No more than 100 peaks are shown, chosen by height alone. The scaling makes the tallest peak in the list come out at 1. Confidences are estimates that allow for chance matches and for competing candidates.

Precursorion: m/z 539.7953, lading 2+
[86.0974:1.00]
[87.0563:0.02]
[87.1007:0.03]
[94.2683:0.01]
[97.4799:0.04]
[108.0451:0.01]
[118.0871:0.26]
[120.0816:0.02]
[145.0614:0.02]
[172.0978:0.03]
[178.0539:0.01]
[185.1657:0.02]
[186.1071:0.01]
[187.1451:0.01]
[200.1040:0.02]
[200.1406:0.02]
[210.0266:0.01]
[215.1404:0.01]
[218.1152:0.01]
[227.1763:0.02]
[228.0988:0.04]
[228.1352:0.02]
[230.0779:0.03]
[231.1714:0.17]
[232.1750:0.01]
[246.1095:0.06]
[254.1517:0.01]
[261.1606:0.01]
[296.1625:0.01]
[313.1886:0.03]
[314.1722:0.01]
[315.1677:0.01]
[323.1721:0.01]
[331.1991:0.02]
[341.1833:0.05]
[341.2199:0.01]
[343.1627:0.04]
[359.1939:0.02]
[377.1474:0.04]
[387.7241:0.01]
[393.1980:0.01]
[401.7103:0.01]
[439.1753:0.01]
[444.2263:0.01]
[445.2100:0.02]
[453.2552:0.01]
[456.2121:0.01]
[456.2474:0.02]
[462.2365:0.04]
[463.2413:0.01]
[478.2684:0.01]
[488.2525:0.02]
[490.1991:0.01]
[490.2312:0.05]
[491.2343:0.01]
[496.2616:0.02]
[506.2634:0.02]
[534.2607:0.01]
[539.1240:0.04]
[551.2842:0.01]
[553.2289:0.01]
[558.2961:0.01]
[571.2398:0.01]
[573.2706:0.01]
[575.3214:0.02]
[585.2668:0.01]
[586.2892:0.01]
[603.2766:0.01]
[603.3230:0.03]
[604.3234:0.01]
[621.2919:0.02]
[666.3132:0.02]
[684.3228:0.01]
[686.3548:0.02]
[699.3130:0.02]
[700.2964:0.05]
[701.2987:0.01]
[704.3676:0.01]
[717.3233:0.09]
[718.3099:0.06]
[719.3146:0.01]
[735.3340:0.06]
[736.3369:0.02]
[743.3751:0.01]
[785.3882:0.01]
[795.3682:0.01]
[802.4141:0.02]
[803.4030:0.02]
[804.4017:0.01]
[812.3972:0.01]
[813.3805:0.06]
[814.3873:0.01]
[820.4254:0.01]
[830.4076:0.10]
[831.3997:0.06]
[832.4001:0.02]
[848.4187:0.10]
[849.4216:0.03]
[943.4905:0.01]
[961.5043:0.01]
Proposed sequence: SGTIFDNILV (0.99)
PTMs: none | Elemental formula: C49H79N11O16 | Precursor error: +5.0 ppm | Neutral mass: 1077.576 Da | Termini: one end was not made by the enzyme
Fragment annotation: y1 118.0871 | y2 231.1714 | b2 145.0614 | b3 246.1095 | b4 359.1939 | b5 506.2634 | b6 621.2919 | b7 735.3340 | b8 848.4187 | b9 961.5043 | b3-H2O 228.0988 | b4-H2O 341.1833 | b5-H2O 488.2525 | b6-H2O 603.2766 | b7-H2O 717.3233 | b7-NH3 718.3099 | b8-H2O 830.4076 | b8-NH3 831.3997 | b9-H2O 943.4905 | a3 218.1152 | a4 331.1991 | a5 478.2684 | a8 820.4254 | int. TI-CO 187.1451 | int. NI-CO 200.1406 | int. TI 215.1404 | int. IL 227.1763 | int. NI 228.1352 | int. DN 230.0779 | int. IF 261.1606 | int. NIL 341.2199 | int. DNI 343.1627 | int. FDN 377.1474 | int. DNIL 456.2474 | int. IFDN 490.2312 | imm. L/I 86.0974 | imm. N 87.0563 | imm. F 120.0816 | imm. L/I 13C 87.1007 | y2 13C 232.1750 | int. IFDN 13C 491.2343 | b7-NH3 13C 719.3146 | b7 13C 736.3369 | b8-NH3 13C 832.4001 | b8 13C 849.4216

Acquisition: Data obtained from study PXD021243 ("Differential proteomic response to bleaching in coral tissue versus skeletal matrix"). Sample conditions: organism: Montipora capitata; material: skeletal matrix; treatment: non-bleached. The peptides result from digestion with trypsin. The mass spectrometer used was Q Exactive, with HCD as the fragmentation method.